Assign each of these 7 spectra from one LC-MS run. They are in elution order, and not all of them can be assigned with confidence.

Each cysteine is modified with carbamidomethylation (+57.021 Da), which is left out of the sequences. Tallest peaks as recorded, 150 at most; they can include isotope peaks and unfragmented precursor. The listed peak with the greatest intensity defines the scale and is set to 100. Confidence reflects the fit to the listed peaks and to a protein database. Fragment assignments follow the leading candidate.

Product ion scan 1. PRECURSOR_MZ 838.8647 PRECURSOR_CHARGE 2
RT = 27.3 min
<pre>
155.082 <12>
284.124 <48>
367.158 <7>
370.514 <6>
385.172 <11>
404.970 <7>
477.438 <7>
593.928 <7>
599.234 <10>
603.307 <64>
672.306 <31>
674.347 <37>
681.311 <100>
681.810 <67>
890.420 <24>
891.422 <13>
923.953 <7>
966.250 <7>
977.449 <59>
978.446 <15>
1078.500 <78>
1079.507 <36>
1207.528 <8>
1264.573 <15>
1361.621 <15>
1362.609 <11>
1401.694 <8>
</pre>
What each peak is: 603.31 = y5 | 674.35 = y6 | 890.42 = y8 | 977.45 = y9 | 1078.50 = y10 | 1207.53 = y11 | 1264.57 = y12 | 1361.62 = y13 | 681.31 = y13++ | 599.23 = b6 | 672.31 = y13-H2O++ | 155.08 = int(PG) | 284.12 = int(ADP) | 385.17 = int(PGET) | 681.81 = y13++ 13C | 891.42 = y8 13C | 978.45 = y9 13C | 1079.51 = y10 13C
ID: EADPGETSSEAPSE[Methyl]TR (confidence 85%); else something unlisted (confidence 15%)
Calculated monoisotopic mass: 1675.7173 Da
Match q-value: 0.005

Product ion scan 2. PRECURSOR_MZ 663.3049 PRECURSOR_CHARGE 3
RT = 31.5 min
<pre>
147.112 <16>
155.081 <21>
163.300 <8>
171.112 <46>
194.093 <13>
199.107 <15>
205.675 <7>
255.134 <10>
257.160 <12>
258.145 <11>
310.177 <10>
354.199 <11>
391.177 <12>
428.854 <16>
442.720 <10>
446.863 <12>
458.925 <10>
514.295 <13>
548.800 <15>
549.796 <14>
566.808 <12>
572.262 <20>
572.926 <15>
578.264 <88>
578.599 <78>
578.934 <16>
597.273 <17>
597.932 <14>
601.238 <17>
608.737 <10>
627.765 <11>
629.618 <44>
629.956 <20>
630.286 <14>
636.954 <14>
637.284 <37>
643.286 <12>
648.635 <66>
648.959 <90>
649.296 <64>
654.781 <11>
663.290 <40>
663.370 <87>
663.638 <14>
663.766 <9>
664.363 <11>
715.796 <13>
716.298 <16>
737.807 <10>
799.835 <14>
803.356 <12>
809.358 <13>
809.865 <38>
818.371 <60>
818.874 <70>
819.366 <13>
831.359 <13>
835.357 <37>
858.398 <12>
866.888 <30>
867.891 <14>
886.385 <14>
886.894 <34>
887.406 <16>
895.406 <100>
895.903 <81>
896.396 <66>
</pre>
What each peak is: 147.11 = y1 | 514.30 = y5 | 818.37 = y16++ | 866.89 = y17++ | 578.26 = y17+++ | 895.41 = y18++ | 597.27 = y18+++ | 629.62 = y19+++ | 199.11 = b2 | 257.16 = y2-H2O | 258.15 = y2-NH3 | 809.36 = y16-H2O++ | 809.87 = y16-NH3++ | 858.40 = y17-NH3++ | 886.39 = y18-H2O++ | 886.89 = y18-NH3++ | 171.11 = a2 | 578.60 = y17+++ 13C | 578.93 = y17+++ 13C2 | 629.96 = y19+++ 13C | 630.29 = y19+++ 13C2 | 818.87 = y16++ 13C | 895.90 = y18++ 13C
ID: TPGPPSSQGSPVDTQPAAQK with a calcium ion in place of two protons (+37.947 Da); the site is not settled (confidence 40%); else something unlisted (confidence 60%)

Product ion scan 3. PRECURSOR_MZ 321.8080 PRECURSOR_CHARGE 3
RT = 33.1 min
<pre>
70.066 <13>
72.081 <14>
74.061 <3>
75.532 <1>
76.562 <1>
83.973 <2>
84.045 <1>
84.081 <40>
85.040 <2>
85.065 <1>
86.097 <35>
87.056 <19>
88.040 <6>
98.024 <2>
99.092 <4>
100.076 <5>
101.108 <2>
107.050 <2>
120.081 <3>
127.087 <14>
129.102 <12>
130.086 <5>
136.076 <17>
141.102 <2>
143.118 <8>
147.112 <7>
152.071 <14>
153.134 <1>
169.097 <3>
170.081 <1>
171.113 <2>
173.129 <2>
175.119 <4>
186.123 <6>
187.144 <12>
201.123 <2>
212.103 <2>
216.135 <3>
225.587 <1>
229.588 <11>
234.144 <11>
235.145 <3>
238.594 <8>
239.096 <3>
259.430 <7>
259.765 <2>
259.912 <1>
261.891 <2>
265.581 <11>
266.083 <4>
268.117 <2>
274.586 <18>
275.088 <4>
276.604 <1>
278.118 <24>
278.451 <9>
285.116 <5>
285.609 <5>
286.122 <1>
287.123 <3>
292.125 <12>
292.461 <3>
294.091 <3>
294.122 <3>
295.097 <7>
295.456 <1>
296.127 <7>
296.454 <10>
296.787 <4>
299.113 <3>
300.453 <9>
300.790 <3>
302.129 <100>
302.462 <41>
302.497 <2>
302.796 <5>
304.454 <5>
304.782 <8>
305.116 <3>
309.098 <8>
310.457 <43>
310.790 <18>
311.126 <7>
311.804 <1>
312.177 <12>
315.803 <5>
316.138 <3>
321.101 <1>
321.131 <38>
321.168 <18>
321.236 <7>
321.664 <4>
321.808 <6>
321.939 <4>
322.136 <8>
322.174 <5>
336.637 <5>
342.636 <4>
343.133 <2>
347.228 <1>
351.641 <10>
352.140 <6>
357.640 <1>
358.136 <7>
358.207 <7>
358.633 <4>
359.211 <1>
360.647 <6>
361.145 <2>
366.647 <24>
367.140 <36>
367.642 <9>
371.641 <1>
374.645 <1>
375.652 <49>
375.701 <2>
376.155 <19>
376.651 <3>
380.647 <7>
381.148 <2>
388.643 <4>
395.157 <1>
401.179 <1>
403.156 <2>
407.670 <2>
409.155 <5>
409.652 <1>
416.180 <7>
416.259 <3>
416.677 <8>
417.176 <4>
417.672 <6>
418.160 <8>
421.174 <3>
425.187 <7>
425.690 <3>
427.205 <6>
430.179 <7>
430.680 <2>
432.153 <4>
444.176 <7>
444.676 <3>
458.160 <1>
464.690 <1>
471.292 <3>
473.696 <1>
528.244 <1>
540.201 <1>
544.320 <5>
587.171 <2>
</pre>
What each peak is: 147.11 = y1 | 74.06 = y1++ | 234.14 = y2 | 347.23 = y3 | 294.12 = y5++ | 375.65 = y6++ | 425.19 = y7++ | 129.10 = y1-H2O | 130.09 = y1-NH3 | 216.14 = y2-H2O | 285.12 = y5-H2O++ | 285.61 = y5-NH3++ | 366.65 = y6-H2O++ | 367.14 = y6-NH3++ | 416.18 = y7-H2O++ | 416.68 = y7-NH3++ | 87.06 = a1 | 186.12 = a2 | 315.80 = precursor-H2O+++ | 321.81 = precursor+++ | 72.08 = Imm-V | 84.08 = Imm-K-NH3 | 86.10 = Imm-L/I | 101.11 = Imm-K | 136.08 = Imm-Y | 235.15 = y2 13C | 316.14 = precursor-H2O+++ 13C | 367.64 = y6-NH3++ 13C | 376.16 = y6++ 13C | 417.18 = y7-NH3++ 13C | 425.69 = y7++ 13C
ID: NVYDSISK with a calcium ion in place of two protons (+37.947 Da); the site is not settled (confidence 90%)

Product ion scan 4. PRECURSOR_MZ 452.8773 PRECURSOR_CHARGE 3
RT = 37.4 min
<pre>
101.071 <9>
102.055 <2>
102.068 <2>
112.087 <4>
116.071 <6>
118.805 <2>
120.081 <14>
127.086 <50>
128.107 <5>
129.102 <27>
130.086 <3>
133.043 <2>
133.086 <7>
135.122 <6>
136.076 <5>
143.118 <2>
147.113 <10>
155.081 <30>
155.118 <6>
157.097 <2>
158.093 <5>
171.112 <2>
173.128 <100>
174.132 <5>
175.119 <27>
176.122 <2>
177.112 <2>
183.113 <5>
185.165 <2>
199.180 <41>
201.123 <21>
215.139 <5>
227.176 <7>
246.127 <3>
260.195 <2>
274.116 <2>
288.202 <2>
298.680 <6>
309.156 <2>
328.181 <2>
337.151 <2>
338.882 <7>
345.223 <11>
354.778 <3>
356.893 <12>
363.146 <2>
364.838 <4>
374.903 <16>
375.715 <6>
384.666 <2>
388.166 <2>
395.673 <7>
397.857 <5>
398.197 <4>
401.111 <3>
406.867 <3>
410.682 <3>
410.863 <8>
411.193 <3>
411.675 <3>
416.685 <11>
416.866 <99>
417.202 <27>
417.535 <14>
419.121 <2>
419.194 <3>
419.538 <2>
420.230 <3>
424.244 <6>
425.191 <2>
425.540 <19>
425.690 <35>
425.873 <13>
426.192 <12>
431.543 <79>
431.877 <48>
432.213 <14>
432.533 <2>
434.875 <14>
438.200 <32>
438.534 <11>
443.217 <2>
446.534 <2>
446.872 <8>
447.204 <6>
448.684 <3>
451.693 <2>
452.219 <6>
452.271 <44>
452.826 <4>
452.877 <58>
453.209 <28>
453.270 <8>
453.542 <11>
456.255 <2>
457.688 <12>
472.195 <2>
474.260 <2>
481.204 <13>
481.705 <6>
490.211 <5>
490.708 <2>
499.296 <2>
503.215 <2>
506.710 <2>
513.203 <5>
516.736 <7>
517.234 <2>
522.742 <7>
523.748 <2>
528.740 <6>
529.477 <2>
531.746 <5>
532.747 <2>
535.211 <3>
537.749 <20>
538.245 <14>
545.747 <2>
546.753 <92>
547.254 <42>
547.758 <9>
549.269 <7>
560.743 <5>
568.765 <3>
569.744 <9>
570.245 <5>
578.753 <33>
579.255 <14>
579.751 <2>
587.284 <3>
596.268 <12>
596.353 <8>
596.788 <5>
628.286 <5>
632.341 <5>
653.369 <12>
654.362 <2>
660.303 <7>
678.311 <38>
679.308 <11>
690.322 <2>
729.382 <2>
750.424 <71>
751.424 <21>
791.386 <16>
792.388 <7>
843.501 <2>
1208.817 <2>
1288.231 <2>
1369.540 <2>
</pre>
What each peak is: 175.12 = y1 | 288.20 = y2 | 345.22 = y3 | 474.26 = y4 | 632.34 = y6 | 578.75 = y10++ | 628.29 = y11++ | 419.19 = y11+++ | 201.12 = b2 | 481.20 = b4 | 158.09 = y1-NH3 | 456.26 = y4-H2O | 513.20 = y9-H2O++ | 546.75 = y10-CH4SO++ | 569.74 = y10-H2O++ | 183.11 = b2-H2O | 173.13 = a2 | 431.54 = precursor-CH4SO+++ | 446.87 = precursor-H2O+++ | 452.88 = precursor+++ | 102.06 = Imm-E | 112.09 = Imm-R-NH3 | 174.13 = a2 13C | 176.12 = y1 13C | 431.88 = precursor-CH4SO+++ 13C | 432.21 = precursor-CH4SO+++ 13C2 | 447.20 = precursor-H2O+++ 13C | 453.21 = precursor+++ 13C | 453.54 = precursor+++ 13C2 | 547.25 = y10-CH4SO++ 13C | 547.76 = y10-CH4SO++ 13C2 | 570.25 = y10-H2O++ 13C | 579.26 = y10++ 13C | 579.75 = y10++ 13C2
ID: TVIEPM[Oxidation]ASEGLR with a calcium ion in place of two protons (+37.947 Da) (unlocalised) (confidence 75%); else something unlisted (confidence 25%)

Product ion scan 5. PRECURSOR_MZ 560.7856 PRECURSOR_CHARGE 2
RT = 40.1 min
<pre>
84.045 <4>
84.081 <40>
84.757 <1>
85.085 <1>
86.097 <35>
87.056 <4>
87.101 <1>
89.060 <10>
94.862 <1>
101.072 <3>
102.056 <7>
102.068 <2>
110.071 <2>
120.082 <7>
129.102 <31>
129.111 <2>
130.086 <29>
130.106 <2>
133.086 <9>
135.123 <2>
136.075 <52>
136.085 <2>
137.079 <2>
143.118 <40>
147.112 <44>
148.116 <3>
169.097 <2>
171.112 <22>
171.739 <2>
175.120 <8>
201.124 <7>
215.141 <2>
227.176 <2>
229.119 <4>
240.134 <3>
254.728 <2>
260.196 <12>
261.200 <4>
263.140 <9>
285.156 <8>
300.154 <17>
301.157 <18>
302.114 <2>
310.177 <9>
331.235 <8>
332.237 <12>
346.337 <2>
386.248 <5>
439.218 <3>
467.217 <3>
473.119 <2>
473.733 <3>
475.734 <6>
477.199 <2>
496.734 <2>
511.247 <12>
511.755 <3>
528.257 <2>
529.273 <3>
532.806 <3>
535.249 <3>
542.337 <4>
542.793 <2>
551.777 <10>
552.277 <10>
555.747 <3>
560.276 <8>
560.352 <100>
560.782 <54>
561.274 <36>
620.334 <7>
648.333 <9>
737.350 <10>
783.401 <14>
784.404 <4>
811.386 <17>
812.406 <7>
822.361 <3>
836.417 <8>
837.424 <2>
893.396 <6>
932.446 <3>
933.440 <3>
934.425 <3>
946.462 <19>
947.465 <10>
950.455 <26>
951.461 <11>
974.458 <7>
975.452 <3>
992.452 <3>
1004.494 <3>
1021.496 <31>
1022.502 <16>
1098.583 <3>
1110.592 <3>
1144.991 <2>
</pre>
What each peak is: 147.11 = y1 | 310.18 = y2 | 737.35 = y5 | 836.42 = y6 | 950.46 = y7 | 475.73 = y7++ | 1021.50 = y8 | 511.25 = y8++ | 171.11 = b2 | 285.16 = b3 | 535.25 = b5 | 648.33 = b6 | 811.39 = b7 | 974.46 = b8 | 129.10 = y1-H2O | 130.09 = y1-NH3 | 932.45 = y7-H2O | 933.44 = y7-NH3 | 467.22 = y7-NH3++ | 143.12 = a2 | 620.33 = a6 | 783.40 = a7 | 946.46 = a8 | 551.78 = precursor-H2O++ | 560.78 = precursor++ | 84.08 = Imm-K-NH3 | 86.10 = Imm-L/I | 87.06 = Imm-N | 136.08 = Imm-Y | 85.09 = Imm-K-NH3 13C | 87.10 = Imm-L/I 13C | 130.11 = y1-H2O 13C | 137.08 = Imm-Y 13C | 148.12 = y1 13C | 552.28 = precursor-H2O++ 13C | 784.40 = a7 13C | 837.42 = y6 13C | 947.47 = a8 13C | 951.46 = y7 13C | 1022.50 = y8 13C
ID: VANVELYYK plus a sodium ion in place of a proton (+21.982 Da), site not determined (confidence 90%)

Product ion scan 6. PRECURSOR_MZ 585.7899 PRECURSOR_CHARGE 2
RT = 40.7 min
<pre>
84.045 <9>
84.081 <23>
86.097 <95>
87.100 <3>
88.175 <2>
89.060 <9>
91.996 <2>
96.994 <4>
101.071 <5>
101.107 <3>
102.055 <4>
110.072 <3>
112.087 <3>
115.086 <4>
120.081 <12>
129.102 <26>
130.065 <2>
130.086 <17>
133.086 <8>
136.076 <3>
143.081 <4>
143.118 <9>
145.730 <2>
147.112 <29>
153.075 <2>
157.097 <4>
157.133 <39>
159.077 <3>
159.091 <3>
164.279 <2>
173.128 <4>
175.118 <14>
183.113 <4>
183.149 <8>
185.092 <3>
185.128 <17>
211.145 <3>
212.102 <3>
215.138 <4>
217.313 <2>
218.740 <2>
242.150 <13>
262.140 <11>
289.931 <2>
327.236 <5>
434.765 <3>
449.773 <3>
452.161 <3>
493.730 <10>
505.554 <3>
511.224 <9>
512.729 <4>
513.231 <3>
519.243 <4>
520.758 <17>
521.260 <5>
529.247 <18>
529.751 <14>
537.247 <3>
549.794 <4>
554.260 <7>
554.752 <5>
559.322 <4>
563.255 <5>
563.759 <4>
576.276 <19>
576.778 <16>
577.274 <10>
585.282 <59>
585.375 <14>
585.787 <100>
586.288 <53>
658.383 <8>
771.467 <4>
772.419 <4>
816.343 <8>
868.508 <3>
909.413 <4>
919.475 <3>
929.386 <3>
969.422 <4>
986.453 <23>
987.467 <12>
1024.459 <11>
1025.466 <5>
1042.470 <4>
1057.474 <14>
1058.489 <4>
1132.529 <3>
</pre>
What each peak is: 147.11 = y1 | 262.14 = y2 | 816.34 = y6 | 986.45 = y8 | 493.73 = y8++ | 1057.47 = y9 | 529.25 = y9++ | 185.13 = b2 | 242.15 = b3 | 1024.46 = b9 | 129.10 = y1-H2O | 130.09 = y1-NH3 | 969.42 = y8-NH3 | 157.13 = a2 | 585.79 = precursor++ | 84.05 = Imm-Q-NH3 | 84.08 = Imm-K-NH3 | 86.10 = Imm-L/I | 101.07 = Imm-Q | 101.11 = Imm-K | 120.08 = Imm-F | 87.10 = Imm-L/I 13C | 529.75 = y9++ 13C | 586.29 = precursor++ 13C | 1025.47 = b9 13C
ID: LAGIQEFQDK, carrying a sodium ion in place of a proton (+21.982 Da) at an undetermined site (confidence 90%)
Protein's organism: Mus musculus

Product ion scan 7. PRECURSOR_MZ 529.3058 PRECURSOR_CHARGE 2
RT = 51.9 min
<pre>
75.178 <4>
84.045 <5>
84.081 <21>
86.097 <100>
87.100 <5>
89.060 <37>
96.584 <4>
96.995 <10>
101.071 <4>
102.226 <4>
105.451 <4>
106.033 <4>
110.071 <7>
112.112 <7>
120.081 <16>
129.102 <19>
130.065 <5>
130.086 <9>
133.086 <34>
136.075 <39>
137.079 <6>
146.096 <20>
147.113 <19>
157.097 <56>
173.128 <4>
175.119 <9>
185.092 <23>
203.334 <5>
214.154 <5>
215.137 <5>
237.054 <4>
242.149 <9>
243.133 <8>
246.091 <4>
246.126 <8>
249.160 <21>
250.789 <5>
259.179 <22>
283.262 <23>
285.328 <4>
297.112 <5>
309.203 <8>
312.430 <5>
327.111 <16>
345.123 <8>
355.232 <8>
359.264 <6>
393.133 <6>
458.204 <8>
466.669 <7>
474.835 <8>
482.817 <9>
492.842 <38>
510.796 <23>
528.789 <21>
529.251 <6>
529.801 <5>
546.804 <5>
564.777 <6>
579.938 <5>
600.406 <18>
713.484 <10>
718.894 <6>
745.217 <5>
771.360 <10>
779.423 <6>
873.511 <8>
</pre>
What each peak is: 147.11 = y1 | 359.26 = y3 | 600.41 = y5 | 713.48 = y6 | 873.51 = y7 | 185.09 = b2 | 345.12 = b3 | 458.20 = b4 | 129.10 = y1-H2O | 130.09 = y1-NH3 | 327.11 = b3-H2O | 157.10 = a2 | 355.23 = int(ILQ) | 84.05 = Imm-Q-NH3 | 84.08 = Imm-K-NH3 | 86.10 = Imm-L/I | 101.07 = Imm-Q | 87.10 = Imm-L/I 13C
ID: [Delta:H(2)C(2)]-ASCILQLVK (confidence 80%); else something unlisted (confidence 20%)

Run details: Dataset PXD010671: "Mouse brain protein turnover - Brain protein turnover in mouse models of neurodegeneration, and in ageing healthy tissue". Source organism: Mus musculus. The sample: medium: heavy lysine (13C6-lysine) diet. The protease used was trypsin. MS/MS on Q Exactive, fragmentation by HCD.